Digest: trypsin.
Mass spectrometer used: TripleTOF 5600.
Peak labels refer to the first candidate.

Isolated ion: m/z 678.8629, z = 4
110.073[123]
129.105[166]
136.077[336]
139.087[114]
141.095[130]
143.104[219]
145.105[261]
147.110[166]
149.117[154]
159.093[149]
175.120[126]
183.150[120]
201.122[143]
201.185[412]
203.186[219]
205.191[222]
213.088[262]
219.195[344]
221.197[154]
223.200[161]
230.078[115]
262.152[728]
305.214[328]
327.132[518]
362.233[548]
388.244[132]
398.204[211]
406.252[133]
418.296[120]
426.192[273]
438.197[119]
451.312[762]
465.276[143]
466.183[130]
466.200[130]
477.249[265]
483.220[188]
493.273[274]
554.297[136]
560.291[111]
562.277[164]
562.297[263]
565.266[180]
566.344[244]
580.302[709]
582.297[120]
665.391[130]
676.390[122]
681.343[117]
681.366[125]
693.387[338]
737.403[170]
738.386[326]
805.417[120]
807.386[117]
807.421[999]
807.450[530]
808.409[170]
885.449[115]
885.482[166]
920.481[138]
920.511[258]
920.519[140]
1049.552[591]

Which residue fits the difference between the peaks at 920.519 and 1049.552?
Spacing 129.033 -> glutamate (E), residue mass 129.043.

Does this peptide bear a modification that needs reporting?
Yes, an iTRAQ 8-plex tag on the N-terminus and an iTRAQ 8-plex tag on K20.

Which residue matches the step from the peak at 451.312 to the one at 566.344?
The distance between the peaks is 115.032, which fits the residue mass of aspartate (D), 115.027.

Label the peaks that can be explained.
451.312 y1 +K(+304.21), 566.344 y2 +D, 737.403 y4 +GN, 362.233 b1 +(+304.21)-G, 493.273 b2 +M, 580.302 b3 +S, 693.387 b4 +L, 807.421 b5 +N, 920.519 b6 +L, 1049.552 b7 +E, 562.297 b3-H2O, 465.276 a2, 665.391 a4, 426.192 int. PDNV, 483.220 int. PDNVG

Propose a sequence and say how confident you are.
(+304.21)-GMSLNLEPDNVGVVVFGNDK(+304.21) - near certain

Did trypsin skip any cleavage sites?
No, none.

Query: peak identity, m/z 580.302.
The m/z 580.302 peak is b3, meaning the first 3 residues (GMS), charge 1+.

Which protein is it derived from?
ATP synthase subunit alpha (ATP5F1A, A0ABI7YD11), residues 104 to 123.

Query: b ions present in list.
b1, b2, b3, b4, b5, b6 and b7.